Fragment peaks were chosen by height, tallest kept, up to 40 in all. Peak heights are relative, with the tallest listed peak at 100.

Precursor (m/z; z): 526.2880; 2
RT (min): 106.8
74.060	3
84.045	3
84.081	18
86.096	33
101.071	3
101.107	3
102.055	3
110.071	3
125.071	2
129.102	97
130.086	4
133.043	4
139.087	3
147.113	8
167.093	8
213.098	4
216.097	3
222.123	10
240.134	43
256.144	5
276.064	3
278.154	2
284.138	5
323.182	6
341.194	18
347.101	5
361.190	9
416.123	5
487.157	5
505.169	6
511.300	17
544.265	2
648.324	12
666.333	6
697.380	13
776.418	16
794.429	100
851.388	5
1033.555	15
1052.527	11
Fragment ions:
147.113 y1
341.194 y2
511.300 y4
697.380 y5
794.429 y6
129.102 y1-H2O
130.086 y1-NH3
323.182 y2-H2O
240.134 b2-H2O
102.055 a1
256.144 internal PW-CO
284.138 internal PW
648.324 internal PWGIH(cam)
84.045 imm(E-H2O)
84.081 imm(K-NH3)
86.096 imm(L/I)
101.107 imm(K)
110.071 imm(H)
First choice: EKPWGIH(cam)K
Confidence in the match: good
Chemical formula: C49H74N14O12; Monoisotopic mass: 1050.5611 Da; Error: +0.4 ppm; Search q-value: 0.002; Precursor neutral mass: 1050.561 Da

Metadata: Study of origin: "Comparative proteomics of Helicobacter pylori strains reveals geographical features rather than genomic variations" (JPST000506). The sample: organism: Helicobacter pylori. Digestion protease: trypsin.